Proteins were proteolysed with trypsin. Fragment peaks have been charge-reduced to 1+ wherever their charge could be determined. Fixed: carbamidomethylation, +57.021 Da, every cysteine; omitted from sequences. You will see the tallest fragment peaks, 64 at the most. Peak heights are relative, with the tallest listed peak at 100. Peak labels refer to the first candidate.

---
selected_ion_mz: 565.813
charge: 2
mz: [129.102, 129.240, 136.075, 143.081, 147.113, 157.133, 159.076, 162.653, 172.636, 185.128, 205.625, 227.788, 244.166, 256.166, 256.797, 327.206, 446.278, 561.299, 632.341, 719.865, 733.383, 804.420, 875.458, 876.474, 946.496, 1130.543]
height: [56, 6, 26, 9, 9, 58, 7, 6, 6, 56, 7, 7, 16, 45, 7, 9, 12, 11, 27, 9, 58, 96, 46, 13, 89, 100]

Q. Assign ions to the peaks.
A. y5 = 561.299; y6 +A = 632.341; y7 +T = 733.383; y8 +A = 804.420; y9 +A = 875.458; y10 +A = 946.496; b2 +AL = 185.128; b3 +A = 256.166; b4 +A = 327.206; a2 = 157.133; int(AA) = 143.081; int(SA) = 159.076

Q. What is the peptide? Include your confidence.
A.
* ALAAATADLSAR (confidence 0.99)